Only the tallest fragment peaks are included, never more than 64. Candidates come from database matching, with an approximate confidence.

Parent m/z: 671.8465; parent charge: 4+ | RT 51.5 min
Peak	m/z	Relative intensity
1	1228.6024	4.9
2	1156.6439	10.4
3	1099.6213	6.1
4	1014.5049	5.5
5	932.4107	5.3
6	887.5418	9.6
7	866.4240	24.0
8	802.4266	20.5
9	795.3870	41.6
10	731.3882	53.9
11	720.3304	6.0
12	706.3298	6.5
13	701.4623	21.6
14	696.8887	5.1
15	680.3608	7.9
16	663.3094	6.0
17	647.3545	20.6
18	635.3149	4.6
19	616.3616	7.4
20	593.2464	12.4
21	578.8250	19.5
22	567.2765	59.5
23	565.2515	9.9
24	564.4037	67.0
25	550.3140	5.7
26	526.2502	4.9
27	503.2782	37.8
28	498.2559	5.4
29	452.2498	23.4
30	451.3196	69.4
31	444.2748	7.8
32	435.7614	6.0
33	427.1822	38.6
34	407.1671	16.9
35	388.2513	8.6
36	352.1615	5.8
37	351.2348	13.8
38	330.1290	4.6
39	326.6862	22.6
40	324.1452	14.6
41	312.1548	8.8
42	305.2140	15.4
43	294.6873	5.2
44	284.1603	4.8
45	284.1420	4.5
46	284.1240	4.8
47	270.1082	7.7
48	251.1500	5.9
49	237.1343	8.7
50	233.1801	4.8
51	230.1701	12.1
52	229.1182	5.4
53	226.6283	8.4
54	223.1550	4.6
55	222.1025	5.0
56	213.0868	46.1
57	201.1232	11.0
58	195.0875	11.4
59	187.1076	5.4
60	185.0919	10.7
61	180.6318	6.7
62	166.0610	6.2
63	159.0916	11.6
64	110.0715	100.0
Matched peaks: 110.0715 imm H, 159.0916 imm W, 185.0919 int. PD-CO, 195.0875 int. HG, 201.1232 int. DI-CO, 213.0868 int. PD, 223.1550 int. HL-CO, 229.1182 int. DI, 237.1343 int. VH, 251.1500 int. HL, 270.1082 int. GPD, 284.1240 int. DAP, 305.2140 intact tag, 312.1548 int. PDV, 324.1452 int. WH, 330.1290 int. DVD, 351.2348 y3++, 352.1615 int. DVH, 407.1671 int. HGPD, 427.1822 int. PDVD, 435.7614 y4-NH3++, 444.2748 y4++, 451.3196 y1, 452.2498 b1, 503.2782 b2-CH4SO, 526.2502 int. PDVDV, 550.3140 y6++, 564.4037 y2, 567.2765 b2, 578.8250 y7++, 616.3616 b3-CH4SO, 647.3545 y8++, 663.3094 int. PDVDVH, 680.3608 b3, 696.8887 y9++, 701.4623 y3, 731.3882 b4-CH4SO, 795.3870 b4, 802.4266 b5-CH4SO, 866.4240 b5, 887.5418 y4, 1014.5049 b7-CH4SO, 1099.6213 y6, 1156.6439 y7, 1228.6024 b9-CH4SO
Sequences that fit:
1. [TMTpro]-M[Oxidation]DIDAPDVDVHGPDWHLK[TMTpro] (very high, 99%)
Modifications: a TMTpro tag on the N-terminus, oxidation on M1 and a TMTpro tag on K18; Monoisotopic mass: 2683.3561 Da; Explained intensity: 86%; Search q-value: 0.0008; Source protein: Neuroblast differentiation-associated protein AHNAK (AHNAK, Q09666); Species: Homo sapiens; Residues whose order the peaks leave open: P6-D9, P13-D14

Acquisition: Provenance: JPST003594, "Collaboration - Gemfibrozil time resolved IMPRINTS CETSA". The analysed material came from Homo sapiens. The sample: strain: PC3; fraction: 7. The proteins underwent trypsin digestion. The mass spectrometer used was Q Exactive, with HCD as the fragmentation method.